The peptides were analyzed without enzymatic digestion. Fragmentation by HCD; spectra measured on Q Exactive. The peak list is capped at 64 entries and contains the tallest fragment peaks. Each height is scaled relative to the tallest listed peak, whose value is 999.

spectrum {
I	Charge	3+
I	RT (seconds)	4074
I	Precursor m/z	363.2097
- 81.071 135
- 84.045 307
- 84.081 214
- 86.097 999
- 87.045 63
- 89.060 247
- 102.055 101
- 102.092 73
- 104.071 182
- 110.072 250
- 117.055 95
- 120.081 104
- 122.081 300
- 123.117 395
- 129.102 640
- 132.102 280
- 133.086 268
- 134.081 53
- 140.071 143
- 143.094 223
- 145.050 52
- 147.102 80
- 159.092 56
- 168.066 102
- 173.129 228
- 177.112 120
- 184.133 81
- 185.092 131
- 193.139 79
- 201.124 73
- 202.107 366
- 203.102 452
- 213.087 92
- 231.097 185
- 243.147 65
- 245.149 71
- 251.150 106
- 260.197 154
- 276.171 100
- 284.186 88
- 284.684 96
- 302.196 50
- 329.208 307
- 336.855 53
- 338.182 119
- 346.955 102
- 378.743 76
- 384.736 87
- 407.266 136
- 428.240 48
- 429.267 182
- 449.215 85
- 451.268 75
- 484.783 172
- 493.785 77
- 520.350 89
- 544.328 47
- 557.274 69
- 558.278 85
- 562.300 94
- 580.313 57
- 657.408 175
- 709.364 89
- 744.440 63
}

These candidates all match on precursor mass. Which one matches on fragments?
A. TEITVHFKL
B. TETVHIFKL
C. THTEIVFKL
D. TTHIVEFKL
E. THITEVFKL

Option: B; peptide: TETVHIFKL. b and y ions with a match: 8 for A, 10 for B, 4 for C, 5 for D and 4 for E.

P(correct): 0.99
Peak labels: y1 +L = 132.10, y2 +K = 260.20, y3 +F = 407.27, y4 +I = 520.35, y5 +H = 657.41, y5²⁺ = 329.21, y6²⁺ +V = 378.74, y7²⁺ +T = 429.27, y8²⁺ +E = 493.79, b2 +TE = 231.10, y8-H2O²⁺ = 484.78, b2-H2O = 213.09, a2 = 203.10, TVH internal = 338.18, TVHI internal = 451.27, immonium E-H2O = 84.05, immonium K-NH3 = 84.08, immonium L/I = 86.10, immonium E = 102.06, immonium H = 110.07, immonium F = 120.08